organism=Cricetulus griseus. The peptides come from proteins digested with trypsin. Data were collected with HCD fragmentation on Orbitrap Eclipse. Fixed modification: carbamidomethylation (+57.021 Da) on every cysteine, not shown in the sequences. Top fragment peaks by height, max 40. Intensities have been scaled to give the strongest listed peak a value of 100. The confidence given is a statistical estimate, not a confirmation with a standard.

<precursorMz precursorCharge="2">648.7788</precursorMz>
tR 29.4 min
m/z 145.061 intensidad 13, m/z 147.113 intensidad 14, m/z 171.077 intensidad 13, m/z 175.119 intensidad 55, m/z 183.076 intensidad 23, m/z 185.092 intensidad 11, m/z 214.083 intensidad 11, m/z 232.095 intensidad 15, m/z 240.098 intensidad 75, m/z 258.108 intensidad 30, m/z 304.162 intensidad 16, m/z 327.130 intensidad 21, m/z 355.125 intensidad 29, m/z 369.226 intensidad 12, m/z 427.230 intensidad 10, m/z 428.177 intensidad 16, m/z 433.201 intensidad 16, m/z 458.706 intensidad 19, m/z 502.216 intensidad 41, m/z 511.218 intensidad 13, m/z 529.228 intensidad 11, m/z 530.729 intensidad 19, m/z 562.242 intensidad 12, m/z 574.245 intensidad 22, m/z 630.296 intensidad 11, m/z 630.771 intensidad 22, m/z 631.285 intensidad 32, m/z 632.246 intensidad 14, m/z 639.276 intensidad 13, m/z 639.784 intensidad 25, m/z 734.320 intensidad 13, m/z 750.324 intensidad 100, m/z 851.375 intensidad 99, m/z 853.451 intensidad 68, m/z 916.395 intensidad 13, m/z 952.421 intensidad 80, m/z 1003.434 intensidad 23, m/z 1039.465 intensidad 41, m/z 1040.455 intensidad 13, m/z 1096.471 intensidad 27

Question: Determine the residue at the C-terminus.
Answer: That is arginine (R).

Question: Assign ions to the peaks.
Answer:
175.119 y1 +R
304.162 y2 +E
433.201 y3 +E
562.242 y4 +E
750.324 y6 +TS
851.375 y7 +T
952.421 y8 +T
1039.465 y9 +S
1096.471 y10 +G
258.108 b3 +(ac)-ASG
632.246 y5-NH3
511.218 y9-H2O++
183.076 b2-H2O
240.098 b3-H2O
327.130 b4-H2O
428.177 b5-H2O
529.228 b6-H2O
639.784 precursor-H2O++
145.061 internal SG
214.083 internal SGS-H2O
232.095 internal SGS

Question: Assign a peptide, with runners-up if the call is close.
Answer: (ac)-ASGSTTTSEEER
Estimated confidence: very high

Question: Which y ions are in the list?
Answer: y1, y2, y3, y4, y6, y7, y8, y9 and y10.

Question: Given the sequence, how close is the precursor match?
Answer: By calculation the m/z is 648.7811, which means an error of -3.6 ppm.

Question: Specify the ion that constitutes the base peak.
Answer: m/z 750.324 represents y6, namely the last 6 residues (TSEEER), charge 1+.